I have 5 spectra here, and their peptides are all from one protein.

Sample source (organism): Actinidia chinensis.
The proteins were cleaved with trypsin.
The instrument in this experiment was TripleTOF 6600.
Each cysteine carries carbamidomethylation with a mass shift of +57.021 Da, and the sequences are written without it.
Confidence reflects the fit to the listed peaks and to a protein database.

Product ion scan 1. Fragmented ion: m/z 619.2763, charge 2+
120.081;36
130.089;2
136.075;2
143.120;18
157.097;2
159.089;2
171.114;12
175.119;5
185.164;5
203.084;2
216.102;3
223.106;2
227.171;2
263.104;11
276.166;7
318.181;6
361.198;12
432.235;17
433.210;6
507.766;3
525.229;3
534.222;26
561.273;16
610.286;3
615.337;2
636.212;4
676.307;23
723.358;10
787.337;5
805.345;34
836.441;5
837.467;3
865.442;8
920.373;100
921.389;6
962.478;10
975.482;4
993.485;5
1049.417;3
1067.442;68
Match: GLFDEDEAWR - 99%
Interpreted peaks: 920.373 = y7, 1067.442 = y8, 120.081 = imm F, 805.345 = y6, 534.222 = y8²⁺, 676.307 = y5, 143.120 = a2, 432.235 = y3, 561.273 = y4, 361.198 = y2, 171.114 = b2, 263.104 = internal-FD, 318.181 = b3, 433.210 = b4, 787.337 = y6-H2O, 175.119 = y1, 159.089 = imm W

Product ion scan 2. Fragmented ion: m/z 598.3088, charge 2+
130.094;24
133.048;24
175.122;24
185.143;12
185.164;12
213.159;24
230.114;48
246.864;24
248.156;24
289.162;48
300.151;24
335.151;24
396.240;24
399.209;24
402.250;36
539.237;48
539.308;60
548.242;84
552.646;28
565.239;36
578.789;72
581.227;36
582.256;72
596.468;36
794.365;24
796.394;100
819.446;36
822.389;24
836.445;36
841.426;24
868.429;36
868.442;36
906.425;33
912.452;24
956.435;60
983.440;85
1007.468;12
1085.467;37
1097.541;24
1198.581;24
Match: VLDAEEHIGGR - 99%
Interpreted peaks: 983.440 = y9, 539.308 = y5, 289.162 = y3, 402.250 = y4, 868.429 = y8, 175.122 = y1, 213.159 = b2, 794.365 = b7, 185.164 = a2

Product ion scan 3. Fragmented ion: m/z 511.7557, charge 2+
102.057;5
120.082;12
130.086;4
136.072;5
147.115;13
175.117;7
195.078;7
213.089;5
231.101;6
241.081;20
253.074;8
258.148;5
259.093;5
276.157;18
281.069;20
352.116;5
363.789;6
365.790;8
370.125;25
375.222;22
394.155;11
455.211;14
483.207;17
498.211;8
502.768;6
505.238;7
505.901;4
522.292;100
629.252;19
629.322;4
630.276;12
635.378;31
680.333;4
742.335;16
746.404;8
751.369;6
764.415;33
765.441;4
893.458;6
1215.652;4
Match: EEEIFVEK - 99%
Interpreted peaks: 522.292 = y4, 764.415 = y6, 635.378 = y5, 370.125 = b3-H2O, 375.222 = y3, 241.081 = b2-H2O, 276.157 = y2, 483.207 = b4-H2O, 147.115 = y1, 630.276 = b5-H2O, 120.082 = imm F, 746.404 = y6-H2O, 231.101 = a2, 893.458 = y7, 102.057 = a1, 258.148 = y2-H2O, 259.093 = b2, 130.086 = y1-NH3

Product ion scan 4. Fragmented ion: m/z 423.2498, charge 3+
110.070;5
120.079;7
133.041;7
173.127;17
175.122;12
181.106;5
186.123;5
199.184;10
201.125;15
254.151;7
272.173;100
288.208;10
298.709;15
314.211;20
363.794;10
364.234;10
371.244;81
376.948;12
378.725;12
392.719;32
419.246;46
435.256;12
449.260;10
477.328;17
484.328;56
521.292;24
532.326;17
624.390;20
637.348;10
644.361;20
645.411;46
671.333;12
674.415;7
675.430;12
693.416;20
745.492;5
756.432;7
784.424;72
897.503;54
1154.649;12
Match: LIHLFCIVPR - 99%
Interpreted peaks: 272.173 = y2, 371.244 = y3, 784.424 = b6, 484.328 = y4, 897.503 = b7, 392.719 = b6²⁺, 521.292 = y8²⁺, 624.390 = b5, 644.361 = y5, 477.328 = b4, 175.122 = y1, 1154.649 = y9, 449.260 = b7²⁺, 199.184 = a2, 364.234 = b3, 120.079 = imm F, 756.432 = a6, 110.070 = imm H, 186.123 = y3²⁺

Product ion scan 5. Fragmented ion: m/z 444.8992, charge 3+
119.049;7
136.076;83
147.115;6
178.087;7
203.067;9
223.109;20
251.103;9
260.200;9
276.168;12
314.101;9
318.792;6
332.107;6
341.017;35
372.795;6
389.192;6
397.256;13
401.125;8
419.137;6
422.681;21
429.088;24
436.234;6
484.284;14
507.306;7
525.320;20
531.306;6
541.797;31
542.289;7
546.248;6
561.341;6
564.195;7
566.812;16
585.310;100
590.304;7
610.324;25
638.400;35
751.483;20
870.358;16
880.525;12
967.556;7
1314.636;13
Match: YSDSELLQHLK - 99%
Interpreted peaks: 585.310 = y10²⁺, 136.076 = imm Y, 638.400 = y5, 541.797 = y9²⁺, 223.109 = a2, 751.483 = y6, 525.320 = y4, 484.284 = y8²⁺, 397.256 = y3, 880.525 = y7, 203.067 = internal-SD, 251.103 = b2, 260.200 = y2, 314.101 = internal-DSE-H2O, 507.306 = y4-H2O, 564.195 = b5-H2O, 967.556 = y8, 332.107 = internal-DSE, 147.115 = y1

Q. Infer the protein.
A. Tetratricopeptide repeat protein like (CEY00_Acc32897, A0A2R6P3R1).

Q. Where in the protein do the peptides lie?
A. LIHLFCIVPR (115-124), YSDSELLQHLK (136-146), GLFDEDEAWR (159-168), EEEIFVEK (266-273), VLDAEEHIGGR (305-315).

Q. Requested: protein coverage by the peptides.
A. 50 of 424 amino acid residues (12%).